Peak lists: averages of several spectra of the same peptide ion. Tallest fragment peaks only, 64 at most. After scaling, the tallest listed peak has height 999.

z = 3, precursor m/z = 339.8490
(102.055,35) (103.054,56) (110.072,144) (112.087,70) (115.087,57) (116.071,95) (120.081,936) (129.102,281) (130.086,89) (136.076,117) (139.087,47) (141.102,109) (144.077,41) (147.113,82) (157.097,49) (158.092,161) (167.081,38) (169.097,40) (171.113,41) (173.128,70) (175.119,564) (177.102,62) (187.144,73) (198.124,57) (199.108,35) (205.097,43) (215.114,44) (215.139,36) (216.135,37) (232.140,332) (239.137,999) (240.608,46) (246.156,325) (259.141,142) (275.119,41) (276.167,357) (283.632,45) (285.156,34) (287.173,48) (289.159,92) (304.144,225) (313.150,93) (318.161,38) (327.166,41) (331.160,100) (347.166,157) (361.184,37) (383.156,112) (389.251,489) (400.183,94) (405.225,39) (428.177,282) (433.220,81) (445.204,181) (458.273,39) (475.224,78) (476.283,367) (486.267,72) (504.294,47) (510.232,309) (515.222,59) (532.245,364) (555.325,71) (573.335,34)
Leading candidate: KSDNPSITR, very high, 99%
Modified residues: none; Chemical formula: C41H72N14O16; Theoretical neutral mass: 1016.5251 Da; Bond coverage: 7 of 8; From protein: ATP-dependent Clp protease ATP-binding subunit ClpX (clpX, P0A6H1)
Identified fragments:
  112.087 Imm-R-NH3
  158.092 y1-NH3
  175.119 y1
  198.124 b2-H2O
  199.108 b2-NH3
  216.135 b2
  259.141 y2-NH3
  276.167 y2
  287.173 y5^2
  313.150 b3-H2O
  331.160 b3
  389.251 y3
  428.177 b4-NH3
  445.204 b4
  458.273 y4-H2O
  476.283 y4
  555.325 y5-H2O
  573.335 y5

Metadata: This sample is of Escherichia coli origin. The fragmentation method was HCD.